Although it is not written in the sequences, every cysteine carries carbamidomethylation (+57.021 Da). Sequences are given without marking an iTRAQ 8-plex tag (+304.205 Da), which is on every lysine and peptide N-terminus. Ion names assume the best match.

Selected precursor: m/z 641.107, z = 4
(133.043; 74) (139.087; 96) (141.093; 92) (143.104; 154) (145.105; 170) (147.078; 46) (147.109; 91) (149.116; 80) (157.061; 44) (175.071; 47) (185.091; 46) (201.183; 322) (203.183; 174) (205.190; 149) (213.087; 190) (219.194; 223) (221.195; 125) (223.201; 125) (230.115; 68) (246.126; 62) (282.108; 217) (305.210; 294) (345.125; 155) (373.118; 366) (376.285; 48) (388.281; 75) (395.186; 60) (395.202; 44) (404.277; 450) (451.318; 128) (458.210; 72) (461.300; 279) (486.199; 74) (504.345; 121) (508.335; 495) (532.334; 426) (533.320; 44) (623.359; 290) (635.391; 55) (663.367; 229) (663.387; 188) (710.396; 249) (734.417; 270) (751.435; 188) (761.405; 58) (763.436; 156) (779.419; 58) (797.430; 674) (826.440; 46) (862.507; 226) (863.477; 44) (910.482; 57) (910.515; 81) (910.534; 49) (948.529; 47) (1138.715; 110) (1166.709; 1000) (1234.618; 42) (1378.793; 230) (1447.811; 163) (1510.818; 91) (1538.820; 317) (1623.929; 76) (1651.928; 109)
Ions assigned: 451.318 y1; 508.335 y2; 623.359 y3; 710.396 y4; 797.430 y5; 910.515 y6; 404.277 b1; 461.300 b2; 532.334 b3; 663.387 b4; 734.417 b5; 1166.709 b6; 1378.793 b8; 1538.820 b9; 1651.928 b10; 779.419 y5-H2O; 761.405 b9-NH3 2+; 376.285 a1; 504.345 a3; 1138.715 a6; 1510.818 a9; 147.078 int SS-CO; 157.061 int SS-H2O; 175.071 int SS; 185.091 int PD-CO; 213.087 int PD; 373.118 int PDC; 486.199 int PDCI; 133.043 imm. C(cam); 305.210 tag ion
Peptide matches:
- VGAMAKPDCIISSDGK, firm, 99%
Elemental formula: C89[13C]21H189N28[15N]3O33S2
Monoisotopic mass: 2560.4121 Da
Precursor neutral mass: 2560.399 Da
Order not shown by the fragments: P7-D8

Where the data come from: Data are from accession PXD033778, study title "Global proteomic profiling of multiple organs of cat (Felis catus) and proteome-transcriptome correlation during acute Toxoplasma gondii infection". This sample is of Felis catus origin. Tissue lysed in urea/thiourea, trypsin digestion, 8-plex iTRAQ labelling, SCX into 20 fractions, nanoLC on C18, TripleTOF 5600 data-dependent acquisition. Sample conditions: time: 7 days post-infection. The peptides result from digestion with trypsin. The spectra were recorded on TripleTOF 5600.